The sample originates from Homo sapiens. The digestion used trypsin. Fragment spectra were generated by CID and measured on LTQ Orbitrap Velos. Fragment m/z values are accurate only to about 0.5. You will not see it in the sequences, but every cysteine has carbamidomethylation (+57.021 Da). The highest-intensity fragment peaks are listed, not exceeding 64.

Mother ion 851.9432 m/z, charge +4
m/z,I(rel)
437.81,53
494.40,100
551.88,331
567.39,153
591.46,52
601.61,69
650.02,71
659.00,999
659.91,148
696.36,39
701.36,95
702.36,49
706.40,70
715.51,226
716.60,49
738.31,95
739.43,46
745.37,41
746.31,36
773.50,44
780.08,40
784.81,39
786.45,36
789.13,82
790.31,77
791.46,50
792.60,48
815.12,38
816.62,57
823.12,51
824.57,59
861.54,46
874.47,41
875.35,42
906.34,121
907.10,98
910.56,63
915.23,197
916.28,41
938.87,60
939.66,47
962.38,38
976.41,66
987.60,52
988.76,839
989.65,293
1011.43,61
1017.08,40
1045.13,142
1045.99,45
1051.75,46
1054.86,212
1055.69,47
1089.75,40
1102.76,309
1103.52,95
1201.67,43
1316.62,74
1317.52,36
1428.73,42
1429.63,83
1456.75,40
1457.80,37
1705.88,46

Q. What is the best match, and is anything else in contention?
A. [Gln->pyro-Glu]-QLVHHFEIDVDIFEPQGISKLDAQASFLPK (99%)

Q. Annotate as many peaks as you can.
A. 591.46 (y5), 861.54 (y8), 976.41 (y9), 738.31 (y14^2+), 567.39 (y16^3+), 988.76 (y18^2+), 1045.13 (y19^2+), 1102.76 (y20^2+), 745.37 (b6), 874.47 (b7), 437.81 (b7^2+), 987.60 (b8), 494.40 (b8^2+), 551.88 (b9^2+), 1201.67 (b10), 1316.62 (b11), 659.00 (b11^2+), 1429.63 (b12), 715.51 (b12^2+), 789.13 (b13^2+), 1705.88 (b14), 701.36 (b18^3+), 1456.75 (y14-H2O), 906.34 (y17-H2O^2+ or y17-NH3^2+), 915.23 (y17^2+ or b24^3+), 1054.86 (b28^3+ or y28-H2O^3+), 1317.52 (b11 iso1)

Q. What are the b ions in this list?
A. b6, b7, b8, b9, b10, b11, b12, b13, b14 and b18.

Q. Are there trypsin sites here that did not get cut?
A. Missed cleavages: 1; C-terminal to K20.